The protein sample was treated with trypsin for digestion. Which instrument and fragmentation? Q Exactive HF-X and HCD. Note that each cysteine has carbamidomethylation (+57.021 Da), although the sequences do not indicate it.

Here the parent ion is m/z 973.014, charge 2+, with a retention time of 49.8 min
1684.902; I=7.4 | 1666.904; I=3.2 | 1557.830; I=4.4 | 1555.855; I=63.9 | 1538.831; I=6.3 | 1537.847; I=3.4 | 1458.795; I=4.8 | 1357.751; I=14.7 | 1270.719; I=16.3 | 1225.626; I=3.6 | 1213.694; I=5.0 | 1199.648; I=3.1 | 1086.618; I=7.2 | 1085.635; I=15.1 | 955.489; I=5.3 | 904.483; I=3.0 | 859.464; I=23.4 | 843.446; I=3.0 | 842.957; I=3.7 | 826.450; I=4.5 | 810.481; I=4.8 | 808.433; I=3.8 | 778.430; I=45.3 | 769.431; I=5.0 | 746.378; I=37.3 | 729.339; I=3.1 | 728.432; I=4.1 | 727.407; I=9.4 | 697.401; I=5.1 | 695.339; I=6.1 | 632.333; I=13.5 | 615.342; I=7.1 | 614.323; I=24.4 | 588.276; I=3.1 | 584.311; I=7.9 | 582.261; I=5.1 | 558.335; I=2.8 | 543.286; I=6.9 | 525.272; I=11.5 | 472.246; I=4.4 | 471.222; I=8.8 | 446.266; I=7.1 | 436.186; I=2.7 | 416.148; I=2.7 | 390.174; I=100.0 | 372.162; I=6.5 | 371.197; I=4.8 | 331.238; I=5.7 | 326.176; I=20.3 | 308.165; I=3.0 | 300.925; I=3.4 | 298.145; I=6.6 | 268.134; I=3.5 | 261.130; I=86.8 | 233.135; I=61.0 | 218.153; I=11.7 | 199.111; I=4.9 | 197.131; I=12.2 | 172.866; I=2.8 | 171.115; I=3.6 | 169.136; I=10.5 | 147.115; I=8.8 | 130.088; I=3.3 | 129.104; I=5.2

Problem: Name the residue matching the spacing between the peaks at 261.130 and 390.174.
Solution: Between the peaks lies a gap of 129.044, matching glutamate (E), for which the residue mass is 129.043.

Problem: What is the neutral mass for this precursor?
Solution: The m/z less the proton mass (1.00728), all multiplied by 2, is 1944.013 Da.

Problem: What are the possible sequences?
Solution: M(ox)IEPTSGQILINGEDIAK, near certain, 99%

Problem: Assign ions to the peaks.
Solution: 129.104 [y1-H2O]; 130.088 [y1-NH3]; 147.115 [y1]; 171.115 [int PT-CO]; 197.131 [b2-CH4SO]; 199.111 [int PT]; 218.153 [y2]; 233.135 [a2]; 261.130 [b2]; 326.176 [b3-CH4SO]; 331.238 [y3]; 372.162 [b3-H2O]; 390.174 [b3]; 416.148 [int NGED]; 446.266 [y4]; 584.311 [int PTSGQI]; 588.276 [b5]; 614.323 [y6-H2O]; 632.333 [y6]; 746.378 [y7]; 769.431 [y15-H2O^2+]; 778.430 [y15^2+]; 842.957 [y16^2+]; 859.464 [y8]; 1085.635 [y10]; 1199.648 [b11]; 1213.694 [y11]; 1270.719 [y12]; 1357.751 [y13]; 1458.795 [y14]; 1537.847 [y15-H2O]; 1538.831 [y15-NH3]; 1555.855 [y15]; 1684.902 [y16]

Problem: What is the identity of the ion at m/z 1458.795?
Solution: The ion at m/z 1458.795 is y14, corresponding to the last 14 residues (TSGQILINGEDIAK), charge 1+.

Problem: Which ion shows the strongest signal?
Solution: The ion b3 accounts for m/z 390.174: the first 3 residues (MIE), charge 1+.

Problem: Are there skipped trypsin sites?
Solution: Missed sites: 0.

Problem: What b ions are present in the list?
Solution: b2, b3, b5 and b11.